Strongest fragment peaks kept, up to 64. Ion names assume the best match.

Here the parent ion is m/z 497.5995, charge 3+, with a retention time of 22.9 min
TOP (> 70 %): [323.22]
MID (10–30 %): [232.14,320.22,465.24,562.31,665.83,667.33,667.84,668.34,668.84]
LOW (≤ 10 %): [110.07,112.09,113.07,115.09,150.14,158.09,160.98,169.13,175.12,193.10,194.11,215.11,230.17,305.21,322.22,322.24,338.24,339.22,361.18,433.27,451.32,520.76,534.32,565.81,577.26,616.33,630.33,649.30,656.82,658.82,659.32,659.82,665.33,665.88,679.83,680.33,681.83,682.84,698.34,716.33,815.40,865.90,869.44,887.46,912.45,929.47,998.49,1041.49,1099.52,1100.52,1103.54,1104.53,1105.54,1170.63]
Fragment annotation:
112.09 Imm-R-17
158.09 y(1)-17
175.12 y(1)
215.11 y(2)-17
232.14 y(2)
305.21 whole tag
361.18 y(3)
433.27 b(1)
465.24 y(8)(2+)
520.76 y(9)-18(2+)
534.32 a(2)
562.31 b(2)
565.81 b(7)(2+)
577.26 y(5)
630.33 b(8)(2+)
698.34 internal PVRSEE
716.33 y(6)-17
815.40 y(7)-17
912.45 y(8)-17
929.47 y(8)
1041.49 y(9)-17
Peptide: [TMTpro]-QEPVRSEEGR
Confidence in the match: confident
Monoisotopic mass: 1489.7810 Da | Mass error: -2.9 ppm | Explained intensity: 30% | Neutral mass: 1489.777 Da | Order taken from the database: P3-R5, S6-E7

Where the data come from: The sample comes from Homo sapiens. Protease: trypsin. These are HCD spectra acquired on Orbitrap Exploris 480.